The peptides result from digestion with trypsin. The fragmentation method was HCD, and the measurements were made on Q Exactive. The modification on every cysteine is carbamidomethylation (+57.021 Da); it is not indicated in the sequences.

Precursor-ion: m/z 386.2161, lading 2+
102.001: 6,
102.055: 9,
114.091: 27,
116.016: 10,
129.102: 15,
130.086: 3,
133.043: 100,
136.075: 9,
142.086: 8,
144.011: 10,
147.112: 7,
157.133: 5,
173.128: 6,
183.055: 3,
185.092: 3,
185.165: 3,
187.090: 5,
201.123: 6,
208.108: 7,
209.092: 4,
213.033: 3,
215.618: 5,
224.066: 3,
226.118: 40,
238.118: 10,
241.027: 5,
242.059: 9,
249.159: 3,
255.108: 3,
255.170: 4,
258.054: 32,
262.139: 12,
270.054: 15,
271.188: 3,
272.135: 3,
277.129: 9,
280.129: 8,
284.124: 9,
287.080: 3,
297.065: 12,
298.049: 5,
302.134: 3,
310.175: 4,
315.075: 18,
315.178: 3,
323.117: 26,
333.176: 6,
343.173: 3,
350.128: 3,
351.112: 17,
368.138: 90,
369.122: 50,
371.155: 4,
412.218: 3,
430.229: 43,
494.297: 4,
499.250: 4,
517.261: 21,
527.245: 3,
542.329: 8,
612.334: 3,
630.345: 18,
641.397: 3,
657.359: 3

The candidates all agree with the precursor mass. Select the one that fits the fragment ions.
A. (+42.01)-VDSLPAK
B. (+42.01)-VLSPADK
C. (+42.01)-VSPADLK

(B)
The number of matched b and y ions is 3 for A, 9 for B and 3 for C.

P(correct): 99%
Annotation:
430.23 → y4
114.09 → a1
517.26 → y5
630.35 → y6
129.10 → y1-H2O
262.14 → y2
284.12 → int(PAD)
142.09 → b1
147.11 → y1
333.18 → y3
215.62 → y4++
371.16 → int(SPAD)
255.17 → b2
499.25 → y5-H2O
130.09 → y1-NH3
412.22 → y4-H2O
612.33 → y6-H2O